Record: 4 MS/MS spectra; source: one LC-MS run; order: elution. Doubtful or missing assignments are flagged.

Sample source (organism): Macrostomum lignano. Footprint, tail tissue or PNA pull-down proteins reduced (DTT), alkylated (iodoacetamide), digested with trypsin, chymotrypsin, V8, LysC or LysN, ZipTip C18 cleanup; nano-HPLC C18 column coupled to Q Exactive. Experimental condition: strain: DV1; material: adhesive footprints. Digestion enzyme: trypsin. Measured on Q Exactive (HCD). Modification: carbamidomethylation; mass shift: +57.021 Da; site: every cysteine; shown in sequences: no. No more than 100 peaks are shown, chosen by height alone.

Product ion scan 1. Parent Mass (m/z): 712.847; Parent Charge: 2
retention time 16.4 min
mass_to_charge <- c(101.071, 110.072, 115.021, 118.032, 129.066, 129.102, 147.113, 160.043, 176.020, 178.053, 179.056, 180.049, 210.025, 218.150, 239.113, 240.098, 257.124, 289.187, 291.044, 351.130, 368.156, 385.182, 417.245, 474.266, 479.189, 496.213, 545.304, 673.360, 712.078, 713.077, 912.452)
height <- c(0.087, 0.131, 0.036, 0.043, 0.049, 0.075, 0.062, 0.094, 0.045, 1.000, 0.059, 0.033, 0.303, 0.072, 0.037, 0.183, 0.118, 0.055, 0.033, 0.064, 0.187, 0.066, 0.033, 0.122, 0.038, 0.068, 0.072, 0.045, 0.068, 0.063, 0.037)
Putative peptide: [-17.0265]-QQQQQQQAGGAAAK, probability 0.99
Neutral mass: 1423.679 Da
Labelled peaks: 147.113 = y1; 218.150 = y2; 289.187 = y3; 417.245 = y5; 474.266 = y6; 545.304 = y7; 673.360 = y8; 240.098 = b2; 368.156 = b3; 496.213 = b4; 129.102 = y1-H2O; 912.452 = y10-NH3; 351.130 = b3-NH3; 479.189 = b4-NH3; 257.124 = QAG internal; 385.182 = QQQ internal; 101.071 = imm Q

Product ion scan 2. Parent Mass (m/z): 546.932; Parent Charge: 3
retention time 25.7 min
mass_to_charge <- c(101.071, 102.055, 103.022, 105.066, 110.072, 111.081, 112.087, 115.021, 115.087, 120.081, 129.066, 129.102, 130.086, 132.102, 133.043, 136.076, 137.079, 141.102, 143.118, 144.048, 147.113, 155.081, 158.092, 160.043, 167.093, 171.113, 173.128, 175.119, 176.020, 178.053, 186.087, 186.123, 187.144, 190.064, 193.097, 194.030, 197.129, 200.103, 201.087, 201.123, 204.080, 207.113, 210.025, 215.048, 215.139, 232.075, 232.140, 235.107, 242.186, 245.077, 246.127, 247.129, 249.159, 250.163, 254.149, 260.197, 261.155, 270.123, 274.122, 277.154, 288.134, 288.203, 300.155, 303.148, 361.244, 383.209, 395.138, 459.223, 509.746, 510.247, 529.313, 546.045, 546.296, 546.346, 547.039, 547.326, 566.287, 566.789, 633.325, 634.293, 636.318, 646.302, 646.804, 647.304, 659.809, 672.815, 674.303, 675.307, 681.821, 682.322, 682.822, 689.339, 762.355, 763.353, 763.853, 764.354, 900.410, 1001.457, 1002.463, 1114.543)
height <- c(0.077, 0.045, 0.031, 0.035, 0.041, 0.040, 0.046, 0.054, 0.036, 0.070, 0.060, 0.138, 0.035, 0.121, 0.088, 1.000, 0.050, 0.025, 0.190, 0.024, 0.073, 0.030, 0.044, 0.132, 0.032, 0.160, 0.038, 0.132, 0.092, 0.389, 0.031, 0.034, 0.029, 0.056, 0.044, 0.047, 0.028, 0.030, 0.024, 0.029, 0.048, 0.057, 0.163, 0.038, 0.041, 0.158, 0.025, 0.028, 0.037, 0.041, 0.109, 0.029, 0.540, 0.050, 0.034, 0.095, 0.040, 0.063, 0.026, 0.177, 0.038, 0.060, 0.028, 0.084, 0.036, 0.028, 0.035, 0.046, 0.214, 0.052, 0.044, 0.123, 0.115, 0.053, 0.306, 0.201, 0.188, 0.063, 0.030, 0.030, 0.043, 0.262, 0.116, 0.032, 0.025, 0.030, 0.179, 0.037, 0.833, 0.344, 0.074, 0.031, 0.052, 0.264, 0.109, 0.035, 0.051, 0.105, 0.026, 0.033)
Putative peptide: LYACITSRPGQCGR, probability 0.70; LYACLTSRPGQCGR, probability 0.30
Neutral mass: 1637.774 Da
Labelled peaks, taking the likeliest candidate: 175.119 = y1; 232.140 = y2; 674.303 = y6; 459.223 = y8 2+; 509.746 = y9 2+; 566.287 = y10 2+; 646.302 = y11 2+; 681.821 = y12 2+; 763.353 = y13 2+; 277.154 = b2; 158.092 = y1-NH3; 900.410 = y8-NH3; 1001.457 = y9-NH3; 1114.543 = y10-NH3; 672.815 = y12-H2O 2+; 249.159 = a2; 155.081 = PG internal; 186.087 = GQ internal; 187.144 = IT-CO internal; 197.129 = IT-H2O internal; 204.080 = AC-CO internal; 207.113 = YA-CO internal; 215.139 = IT internal; 232.075 = AC internal; 235.107 = YA internal; 246.127 = CI-CO internal; 274.122 = CI internal; 395.138 = YAC internal; 101.071 = imm Q; 112.087 = imm R-NH3; 133.043 = imm C(cam); 136.076 = imm Y; 137.079 = imm Y iso1; 247.129 = CI-CO internal iso1; 250.163 = a2 iso1; 510.247 = y9 2+ iso1; 566.789 = y10 2+ iso1; 646.804 = y11 2+ iso1; 647.304 = y11 2+ iso2; 675.307 = y6 iso1; 682.322 = y12 2+ iso1; 682.822 = y12 2+ iso2; 763.853 = y13 2+ iso1; 764.354 = y13 2+ iso2; 1002.463 = y9-NH3 iso1

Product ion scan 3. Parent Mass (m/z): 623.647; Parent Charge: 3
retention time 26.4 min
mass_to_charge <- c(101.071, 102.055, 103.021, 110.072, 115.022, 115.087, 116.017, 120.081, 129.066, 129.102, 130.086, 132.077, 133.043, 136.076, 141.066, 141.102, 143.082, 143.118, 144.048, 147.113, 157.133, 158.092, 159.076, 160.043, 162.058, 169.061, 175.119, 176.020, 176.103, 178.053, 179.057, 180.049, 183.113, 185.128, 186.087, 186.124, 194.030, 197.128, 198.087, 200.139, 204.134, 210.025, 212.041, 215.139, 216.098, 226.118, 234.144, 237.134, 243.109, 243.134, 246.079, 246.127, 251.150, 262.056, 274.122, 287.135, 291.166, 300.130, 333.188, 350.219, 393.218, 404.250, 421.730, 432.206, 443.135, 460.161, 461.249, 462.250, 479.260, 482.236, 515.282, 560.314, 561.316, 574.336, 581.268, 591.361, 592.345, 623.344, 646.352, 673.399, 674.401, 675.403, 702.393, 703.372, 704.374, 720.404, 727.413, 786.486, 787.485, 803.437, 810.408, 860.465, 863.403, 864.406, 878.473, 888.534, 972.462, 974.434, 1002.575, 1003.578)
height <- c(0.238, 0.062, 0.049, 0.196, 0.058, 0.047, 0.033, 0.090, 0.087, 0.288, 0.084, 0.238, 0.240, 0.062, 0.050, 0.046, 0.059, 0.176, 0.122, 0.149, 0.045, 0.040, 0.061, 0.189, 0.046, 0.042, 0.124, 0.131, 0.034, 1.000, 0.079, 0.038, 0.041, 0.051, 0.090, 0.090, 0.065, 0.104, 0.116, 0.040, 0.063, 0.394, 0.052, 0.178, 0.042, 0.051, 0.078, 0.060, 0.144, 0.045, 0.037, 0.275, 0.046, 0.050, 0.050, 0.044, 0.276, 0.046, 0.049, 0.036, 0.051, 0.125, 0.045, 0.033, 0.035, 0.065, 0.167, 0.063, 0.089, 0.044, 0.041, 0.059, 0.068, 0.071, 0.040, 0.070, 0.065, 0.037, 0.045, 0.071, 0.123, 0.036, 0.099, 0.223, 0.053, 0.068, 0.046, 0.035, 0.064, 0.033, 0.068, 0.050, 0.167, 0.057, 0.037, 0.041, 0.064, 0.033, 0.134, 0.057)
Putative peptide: EIVHLQTGQCGNQIGSK, probability 0.99
Neutral mass: 1867.919 Da
Labelled peaks: 147.113 = y1; 234.144 = y2; 291.166 = y3; 404.250 = y4; 646.352 = y6; 703.372 = y7; 863.403 = y8; 432.206 = y8 2+; 243.134 = b2; 479.260 = b4; 592.345 = b5; 720.404 = b6; 878.473 = b8; 129.102 = y1-H2O; 130.086 = y1-NH3; 515.282 = y5-NH3; 974.434 = y9-NH3; 461.249 = b4-H2O; 574.336 = b5-H2O; 702.393 = b6-H2O; 803.437 = b7-H2O; 860.465 = b8-H2O; 102.055 = a1; 215.139 = a2; 287.135 = QTG internal; 300.130 = GNQ internal; 350.219 = IVH internal; 460.161 = QCGN internal; 101.071 = imm Q; 110.072 = imm H; 133.043 = imm C(cam); 462.250 = b4-H2O iso1; 704.374 = y7 iso1; 864.406 = y8 iso1

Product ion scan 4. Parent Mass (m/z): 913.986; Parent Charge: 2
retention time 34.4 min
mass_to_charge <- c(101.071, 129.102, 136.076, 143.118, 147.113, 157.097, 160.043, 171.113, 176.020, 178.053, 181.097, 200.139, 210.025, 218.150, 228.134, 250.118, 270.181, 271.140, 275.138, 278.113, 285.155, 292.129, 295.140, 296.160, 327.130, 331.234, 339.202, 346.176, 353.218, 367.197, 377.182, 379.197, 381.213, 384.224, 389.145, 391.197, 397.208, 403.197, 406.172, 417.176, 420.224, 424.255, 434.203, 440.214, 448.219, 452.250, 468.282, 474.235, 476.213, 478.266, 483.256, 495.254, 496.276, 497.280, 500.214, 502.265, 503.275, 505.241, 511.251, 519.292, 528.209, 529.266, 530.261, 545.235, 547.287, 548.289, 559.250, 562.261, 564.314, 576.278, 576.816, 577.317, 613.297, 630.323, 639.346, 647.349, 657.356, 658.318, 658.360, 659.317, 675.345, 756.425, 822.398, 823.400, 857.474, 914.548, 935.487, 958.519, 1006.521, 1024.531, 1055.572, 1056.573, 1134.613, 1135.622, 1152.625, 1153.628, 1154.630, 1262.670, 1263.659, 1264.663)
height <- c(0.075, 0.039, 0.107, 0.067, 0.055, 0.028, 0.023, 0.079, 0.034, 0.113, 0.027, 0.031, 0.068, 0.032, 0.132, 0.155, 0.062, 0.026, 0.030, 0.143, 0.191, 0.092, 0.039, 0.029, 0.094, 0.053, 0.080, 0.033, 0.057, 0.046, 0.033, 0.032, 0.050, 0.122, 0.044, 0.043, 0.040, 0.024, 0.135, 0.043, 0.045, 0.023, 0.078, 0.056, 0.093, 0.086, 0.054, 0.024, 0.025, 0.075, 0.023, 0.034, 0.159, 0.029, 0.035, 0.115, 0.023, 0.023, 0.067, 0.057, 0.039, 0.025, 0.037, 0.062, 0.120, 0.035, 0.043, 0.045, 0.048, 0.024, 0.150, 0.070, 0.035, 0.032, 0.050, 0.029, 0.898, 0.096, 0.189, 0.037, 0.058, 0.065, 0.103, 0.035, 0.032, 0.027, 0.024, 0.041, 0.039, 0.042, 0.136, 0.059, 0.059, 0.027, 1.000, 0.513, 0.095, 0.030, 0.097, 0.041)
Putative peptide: VGINYQPPTTVPGGDLAK, probability 0.99
Neutral mass: 1825.957 Da
Labelled peaks: 147.113 = y1; 218.150 = y2; 331.234 = y3; 657.356 = y7; 756.425 = y8; 857.474 = y9; 958.519 = y10; 1055.572 = y11; 1152.625 = y12; 576.816 = y12 2+; 157.097 = b2; 270.181 = b3; 384.224 = b4; 547.287 = b5; 675.345 = b6; 200.139 = y2-H2O; 639.346 = y7-H2O; 1134.613 = y12-H2O; 1262.670 = y13-H2O; 1263.659 = y13-NH3; 367.197 = b4-NH3; 530.261 = b5-NH3; 658.318 = b6-NH3; 129.102 = a2; 519.292 = a5; 647.349 = a6; 143.118 = GI-CO internal; 171.113 = GI internal; 228.134 = IN internal; 250.118 = NY-CO internal; 278.113 = NY internal; 285.155 = GIN internal; 292.129 = YQ internal; 296.160 = PPT internal; 327.130 = PGGD internal; 391.197 = INY internal; 397.208 = PPTT internal; 406.172 = NYQ internal; 440.214 = PGGDL internal; 448.219 = GINY internal; 496.276 = PPTTV internal; 511.251 = PGGDLA internal; 101.071 = imm Q; 136.076 = imm Y; 497.280 = PPTTV internal iso1; 548.289 = b5 iso1; 577.317 = y12 2+ iso1; 658.360 = y7 iso1; 659.317 = b6-NH3 iso1; 1056.573 = y11 iso1; 1135.622 = y12-H2O iso1; 1153.628 = y12 iso1; 1154.630 = y12 iso2; 1264.663 = y13-NH3 iso1